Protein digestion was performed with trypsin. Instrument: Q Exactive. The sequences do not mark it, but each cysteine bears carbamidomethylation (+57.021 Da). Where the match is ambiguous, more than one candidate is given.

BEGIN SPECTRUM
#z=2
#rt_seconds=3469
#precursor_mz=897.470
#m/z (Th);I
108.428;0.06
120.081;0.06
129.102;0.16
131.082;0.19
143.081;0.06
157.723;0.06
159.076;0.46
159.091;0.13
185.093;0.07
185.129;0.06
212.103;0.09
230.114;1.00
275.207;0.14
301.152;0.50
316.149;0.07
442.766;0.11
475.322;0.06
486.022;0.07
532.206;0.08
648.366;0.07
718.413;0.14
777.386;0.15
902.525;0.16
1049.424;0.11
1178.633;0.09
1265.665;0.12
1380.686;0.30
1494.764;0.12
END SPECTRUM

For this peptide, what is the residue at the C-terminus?
Residue: lysine (K).

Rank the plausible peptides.
SAAALDSFEALAGDSIKK - 99%

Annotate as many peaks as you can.
120.08 immonium F, 129.10 y1-H2O, 131.08 a2, 143.08 int(AA), 159.08 b2, 185.13 int(AL), 212.10 b3-H2O, 230.11 b3, 275.21 y2, 301.15 b4, 316.15 int(LDS), 442.77 y9-H2O++, 475.32 y4, 718.41 y7, 902.53 y9, 1178.63 y11, 1265.67 y12, 1380.69 y13

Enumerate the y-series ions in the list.
y2, y4, y7, y9, y11, y12 and y13.

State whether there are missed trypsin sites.
The peptide has 1, after K17.

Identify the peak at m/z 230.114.
The signal at m/z 230.114 is annotated b3: the first 3 residues (SAA), charge 1+.